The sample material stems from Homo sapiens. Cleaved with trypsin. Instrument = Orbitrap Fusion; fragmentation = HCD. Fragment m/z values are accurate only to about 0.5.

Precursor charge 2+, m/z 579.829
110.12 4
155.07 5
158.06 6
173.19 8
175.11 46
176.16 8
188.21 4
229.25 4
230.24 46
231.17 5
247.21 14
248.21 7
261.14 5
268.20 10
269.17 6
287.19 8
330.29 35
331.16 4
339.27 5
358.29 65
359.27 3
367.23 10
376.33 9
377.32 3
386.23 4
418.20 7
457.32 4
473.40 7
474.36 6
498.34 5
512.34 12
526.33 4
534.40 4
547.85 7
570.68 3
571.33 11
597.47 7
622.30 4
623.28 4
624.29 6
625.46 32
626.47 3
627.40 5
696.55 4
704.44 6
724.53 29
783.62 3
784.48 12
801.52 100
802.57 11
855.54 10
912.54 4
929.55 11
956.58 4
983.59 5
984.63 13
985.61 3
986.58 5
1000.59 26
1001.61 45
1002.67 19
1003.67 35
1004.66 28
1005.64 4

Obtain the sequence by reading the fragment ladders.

The precursor at m/z 579.829, charge 2+, has a neutral mass of 1157.643 Da.

y series, C-terminal end first, starting from the mass of water plus a proton (19.018):
y1 175.11: +156.09 = R
y? 534.40: +359.29 = a gap, left open
y? 704.44: +170.04 = a gap, perhaps A + V, or G + L/I
y? 801.52: +97.08 = P
Subtracting the last y ion from MH+: 357.13 = Q with the terminal +229.16

Beginning at a proton (1.007), read the b ions from the N-terminus:
b1 358.29: +357.28 = Q with the terminal +229.16
b3 512.34: +154.05 = a gap, perhaps G + P
b4 625.46: +113.12 = L/I
b5 724.53: +99.07 = V
b6 855.54: +131.01 = M
b7 984.63: +129.09 = E
Taking water and the last b ion from MH+ leaves 156.01 = R

The complement of y 704.44 lies 57.12 from b 512.34: G

Matched to [TMT6plex]-QPGLVMER, 1157.643 Da calc. The masses do not tell L from I, so that choice is not read from the ladders.

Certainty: 99%
Assignments: 801.52 y7 | 358.29 b1 | 175.11 y1 | 330.29 a1 | 625.46 b4 | 724.53 b5 | 984.63 b7 | 784.48 y7-NH3 | 512.34 b3 | 802.57 y7 M+1 | 855.54 b6 | 287.19 y2-NH3 | 418.20 y3-NH3 | 597.47 a4 | 158.06 y1-NH3 | 704.44 y6 | 534.40 y4 | 956.58 a7 | 696.55 a5 | 985.61 b7 M+1 | 359.27 b1 M+1 | 626.47 b4 M+1